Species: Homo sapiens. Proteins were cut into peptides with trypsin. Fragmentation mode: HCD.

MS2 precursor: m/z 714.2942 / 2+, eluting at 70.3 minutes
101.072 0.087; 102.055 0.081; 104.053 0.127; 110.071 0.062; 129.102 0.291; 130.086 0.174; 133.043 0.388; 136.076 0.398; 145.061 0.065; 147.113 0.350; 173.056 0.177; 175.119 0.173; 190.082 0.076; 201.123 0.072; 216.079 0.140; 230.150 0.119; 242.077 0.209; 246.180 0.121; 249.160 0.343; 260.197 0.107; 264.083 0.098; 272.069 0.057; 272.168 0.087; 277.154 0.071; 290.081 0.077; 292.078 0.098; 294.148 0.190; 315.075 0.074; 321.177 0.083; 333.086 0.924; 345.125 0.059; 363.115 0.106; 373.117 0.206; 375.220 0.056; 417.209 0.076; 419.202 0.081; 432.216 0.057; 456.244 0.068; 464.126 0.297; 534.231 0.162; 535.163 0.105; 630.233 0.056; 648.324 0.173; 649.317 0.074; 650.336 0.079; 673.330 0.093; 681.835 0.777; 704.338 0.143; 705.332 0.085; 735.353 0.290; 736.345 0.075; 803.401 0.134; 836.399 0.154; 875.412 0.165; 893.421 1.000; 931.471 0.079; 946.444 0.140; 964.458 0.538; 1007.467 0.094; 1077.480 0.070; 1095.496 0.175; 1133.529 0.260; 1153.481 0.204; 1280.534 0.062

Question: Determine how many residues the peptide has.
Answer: Number of residues: 13.

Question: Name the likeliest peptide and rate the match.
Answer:
* [Carbamyl]-EC[Carbamidomethyl]MAGTSGSEEVK (99%)

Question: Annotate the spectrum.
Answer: 147.11 -> y1+; 246.18 -> y2+; 375.22 -> y3+; 648.32 -> y6+; 735.35 -> y7+; 836.40 -> y8+; 893.42 -> y9+; 964.46 -> y10+; 1095.50 -> y11+; 173.06 -> b1+; 333.09 -> b2+; 464.13 -> b3+; 535.16 -> b4+; 129.10 -> y1-H2O+; 130.09 -> y1-NH3+; 875.41 -> y9-H2O+; 946.44 -> y10-H2O+; 1077.48 -> y11-H2O+; 315.08 -> b2-H2O+; 145.06 -> a1+; 264.08 -> int(C[Carbamidomethyl]M-CO); 292.08 -> int(C[Carbamidomethyl]M); 363.12 -> int(C[Carbamidomethyl]MA); 102.06 -> immonium E; 104.05 -> immonium M; 133.04 -> immonium C(cam)

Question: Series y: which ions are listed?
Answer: y1, y2, y3, y6, y7, y8, y9, y10 and y11.

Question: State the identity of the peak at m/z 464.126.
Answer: The signal at m/z 464.126 is annotated b3+: the first 3 residues (ECM), charge 1+.

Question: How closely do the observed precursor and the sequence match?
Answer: Expected m/z 714.2925; deviation +2.4 ppm.